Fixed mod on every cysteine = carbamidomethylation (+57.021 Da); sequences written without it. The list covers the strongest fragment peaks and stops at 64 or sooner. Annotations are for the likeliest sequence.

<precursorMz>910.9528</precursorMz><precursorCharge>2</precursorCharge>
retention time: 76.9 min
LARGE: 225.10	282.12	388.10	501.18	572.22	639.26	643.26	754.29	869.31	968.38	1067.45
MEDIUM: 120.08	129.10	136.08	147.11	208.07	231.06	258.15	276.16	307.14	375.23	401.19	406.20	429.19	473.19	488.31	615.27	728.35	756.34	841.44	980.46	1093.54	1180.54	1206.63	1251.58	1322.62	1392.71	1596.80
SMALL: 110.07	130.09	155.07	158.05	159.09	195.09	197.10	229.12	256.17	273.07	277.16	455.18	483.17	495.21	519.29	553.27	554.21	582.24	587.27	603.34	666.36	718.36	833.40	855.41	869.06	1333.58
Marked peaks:
- H immonium, 110.07
- F immonium, 120.08
- y1-H2O, 129.10
- y1-NH3, 130.09
- y1, 147.11
- W immonium, 159.09
- a2, 197.10
- b2, 225.10
- y2-H2O, 258.15
- y2, 276.16
- b3, 282.12
- y3, 375.23
- a4, 401.19
- b4, 429.19
- y4, 488.31
- a5, 587.27
- y5, 603.34
- b5, 615.27
- y6, 718.36
- b6, 728.35
- y7, 833.40
- b7, 841.44
- y8, 980.46
- y9, 1093.54
- y10, 1206.63
- b11, 1333.58
- y11, 1392.71
- y13, 1596.80
Best candidate: SHGFWLLFDDDIVEK
Estimated probability: 99%
Alternative assignments: none close
Modified residues: none | Theoretical neutral mass: 1819.8781 Da | Explained intensity: 34% | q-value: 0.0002 | Organism: Homo sapiens

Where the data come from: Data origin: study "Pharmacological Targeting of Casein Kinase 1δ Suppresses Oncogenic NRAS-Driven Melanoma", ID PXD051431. Source species: Homo sapiens. Recorded for this sample: strain: SK-MEL-103; material: cells; treatment: bait: FLAG-S-NRAS Q61R; extract: tandem affinity purification (anti-FLAG then S-protein). The sample was digested using trypsin. Spectra were recorded on Q Exactive using HCD fragmentation.